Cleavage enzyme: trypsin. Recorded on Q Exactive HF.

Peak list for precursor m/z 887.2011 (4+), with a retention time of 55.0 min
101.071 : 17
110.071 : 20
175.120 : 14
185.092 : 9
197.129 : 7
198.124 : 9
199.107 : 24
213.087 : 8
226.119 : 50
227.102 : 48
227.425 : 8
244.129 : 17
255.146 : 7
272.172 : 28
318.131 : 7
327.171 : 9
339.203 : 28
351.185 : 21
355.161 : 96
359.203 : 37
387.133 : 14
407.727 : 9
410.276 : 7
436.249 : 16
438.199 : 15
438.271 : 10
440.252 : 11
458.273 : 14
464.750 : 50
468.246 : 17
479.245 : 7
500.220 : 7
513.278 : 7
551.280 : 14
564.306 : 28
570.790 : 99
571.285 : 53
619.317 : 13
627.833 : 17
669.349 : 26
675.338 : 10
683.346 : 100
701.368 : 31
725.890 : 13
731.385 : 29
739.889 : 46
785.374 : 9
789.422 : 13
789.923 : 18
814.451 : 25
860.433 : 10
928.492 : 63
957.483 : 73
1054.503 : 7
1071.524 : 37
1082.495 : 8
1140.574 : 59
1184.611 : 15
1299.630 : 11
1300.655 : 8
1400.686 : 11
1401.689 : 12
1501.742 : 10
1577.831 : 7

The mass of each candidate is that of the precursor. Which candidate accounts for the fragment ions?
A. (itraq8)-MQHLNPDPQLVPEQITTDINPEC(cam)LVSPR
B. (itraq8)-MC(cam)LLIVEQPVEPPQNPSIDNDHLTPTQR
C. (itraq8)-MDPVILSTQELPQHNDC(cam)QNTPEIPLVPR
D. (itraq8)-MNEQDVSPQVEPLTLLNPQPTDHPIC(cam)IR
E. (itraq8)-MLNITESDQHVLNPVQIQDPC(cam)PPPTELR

The answer is A. The b and y ion matches total 29 for A, 2 for B, 4 for C, 2 for D and 2 for E.

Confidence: 99%
Annotation:
b9 2+	683.346
b7 2+	570.790
int(PEQ)	355.161
y8	957.483
b5	928.492
b7	1140.574
int(PQ)	226.119
b5 2+	464.750
int(PE)	227.102
b10 2+	739.889
y9	1071.524
y3	359.203
b3	701.368
y6	731.385
b2	564.306
int(PQL)	339.203
y2	272.172
b4	814.451
int(PE-CO)	199.107
b3 2+	351.185
imm H	110.071
b11 2+ 13C	789.923
imm Q	101.071
int(PEQI)	468.246
b1	436.249
y10	1184.611
int(PDPQ)	438.199
y1	175.120
y4	458.273
int(PEC(cam))	387.133
int(PDPQL)	551.280
b8 2+	619.317
b11 2+	789.422
y12 13C	1401.689
y11	1299.630
y12	1400.686
y13	1501.742
y7	860.433
int(PQLV)	438.271
int(PQ-CO)	198.124
int(SP)	185.092
b4 2+	407.727
y23-H2O 2+	1300.655
int(PD)	213.087
y2-NH3	255.146
b6 2+	513.278
int(PEC(cam)L)	500.220
b11	1577.831
y9-NH3	1054.503
int(TTD)	318.131
y8 2+	479.245
int(VP)	197.129